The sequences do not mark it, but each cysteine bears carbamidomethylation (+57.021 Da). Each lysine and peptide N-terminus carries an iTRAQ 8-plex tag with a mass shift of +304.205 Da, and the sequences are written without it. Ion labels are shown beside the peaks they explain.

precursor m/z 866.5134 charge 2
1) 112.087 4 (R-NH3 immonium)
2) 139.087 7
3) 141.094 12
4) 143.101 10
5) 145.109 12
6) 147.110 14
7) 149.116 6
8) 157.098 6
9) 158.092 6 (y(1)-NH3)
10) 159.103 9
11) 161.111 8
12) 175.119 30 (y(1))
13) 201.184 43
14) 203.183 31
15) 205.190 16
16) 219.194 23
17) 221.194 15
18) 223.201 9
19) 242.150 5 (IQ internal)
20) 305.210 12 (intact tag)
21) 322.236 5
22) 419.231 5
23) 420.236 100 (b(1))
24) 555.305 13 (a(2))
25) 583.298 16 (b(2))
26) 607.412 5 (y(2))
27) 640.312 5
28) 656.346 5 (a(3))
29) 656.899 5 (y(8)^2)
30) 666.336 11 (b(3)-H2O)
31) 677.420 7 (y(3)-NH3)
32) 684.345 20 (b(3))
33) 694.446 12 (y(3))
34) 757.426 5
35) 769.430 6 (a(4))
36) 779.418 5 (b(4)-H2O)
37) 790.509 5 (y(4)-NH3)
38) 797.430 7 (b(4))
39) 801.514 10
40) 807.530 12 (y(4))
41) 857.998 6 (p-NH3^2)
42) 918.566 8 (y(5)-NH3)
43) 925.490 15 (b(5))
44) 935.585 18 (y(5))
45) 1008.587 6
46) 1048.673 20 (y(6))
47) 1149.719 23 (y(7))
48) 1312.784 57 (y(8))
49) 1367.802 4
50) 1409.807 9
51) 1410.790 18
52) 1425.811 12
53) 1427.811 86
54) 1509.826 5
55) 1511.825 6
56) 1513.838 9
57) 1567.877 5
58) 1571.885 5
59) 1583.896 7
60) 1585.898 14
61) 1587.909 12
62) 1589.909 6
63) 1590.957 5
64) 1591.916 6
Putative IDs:
- DYTIQLSKR 99%
Calculated monoisotopic mass: 1731.0140 Da | Cleavages seen: 8 of 8 | Source protein: 60S ribosomal protein L31 (PTTT1_LOCUS38101, A0A8J9TTG2) | Protein positions: 14-22 | Protein's organism: Phaeodactylum tricornutum | Measured neutral mass: 1731.012 Da | Order taken from the database: none

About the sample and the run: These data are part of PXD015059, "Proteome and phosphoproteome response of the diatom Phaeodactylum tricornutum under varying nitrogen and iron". The biological material was derived from Phaeodactylum tricornutum. Experimental condition: material: cells. The protein sample was treated with trypsin for digestion. Analysis was carried out on LTQ Orbitrap Velos.